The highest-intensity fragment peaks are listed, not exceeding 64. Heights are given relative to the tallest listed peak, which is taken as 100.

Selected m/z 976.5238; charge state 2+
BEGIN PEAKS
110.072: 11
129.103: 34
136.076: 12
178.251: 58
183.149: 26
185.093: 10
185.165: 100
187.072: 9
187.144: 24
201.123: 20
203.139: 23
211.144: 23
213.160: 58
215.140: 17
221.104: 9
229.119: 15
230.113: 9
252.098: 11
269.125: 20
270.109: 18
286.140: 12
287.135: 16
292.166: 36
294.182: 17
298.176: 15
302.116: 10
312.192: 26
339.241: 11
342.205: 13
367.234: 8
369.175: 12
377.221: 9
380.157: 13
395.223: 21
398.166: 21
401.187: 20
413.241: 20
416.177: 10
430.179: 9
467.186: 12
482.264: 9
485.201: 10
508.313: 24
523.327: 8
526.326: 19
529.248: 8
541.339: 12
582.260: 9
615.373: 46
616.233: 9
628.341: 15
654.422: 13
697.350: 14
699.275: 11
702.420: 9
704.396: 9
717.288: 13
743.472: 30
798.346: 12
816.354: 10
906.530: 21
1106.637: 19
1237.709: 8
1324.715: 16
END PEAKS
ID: IVEGTQSMTVYKPITTLA [0.99]
Modifications: none
Monoisotopic mass: 1951.0336 Da
Error: -0.3 ppm
Matched intensity: 46%
Bond coverage: 9 of 17
Protein match: D-xylose-binding periplasmic protein (Moth_2022, Q2RGX1)
Protein positions: 277-294
Taxon: Moorella thermoacetica
Order not fixed by the main ion series: I1-V2, G4-Q6, T9-V10, P13-T16, L17-A18
Peak assignments: Y immonium 136.076 | a2 185.165 | y2 203.139 | b2 213.160 | int(GTQ-H2O) 269.125 | int(VEG) 286.140 | int(GTQ) 287.135 | int(PIT-H2O) 294.182 | int(PIT) 312.192 | int(KPI) 339.241 | b3 342.205 | int(PITT) 413.241 | int(EGTQ) 416.177 | b5-H2O 482.264 | int(PITTL) 526.326 | y6 615.373 | b6 628.341 | b7-H2O 697.350 | y7 743.472 | y8 906.530 | y10 1106.637 | y11 1237.709 | y12 1324.715

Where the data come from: Species of origin: Moorella thermoacetica ATCC 39073. Conditions of this sample: strain: ATCC 39073. enzyme=trypsin. Acquisition details: instrument Orbitrap Fusion Lumos, fragmentation HCD.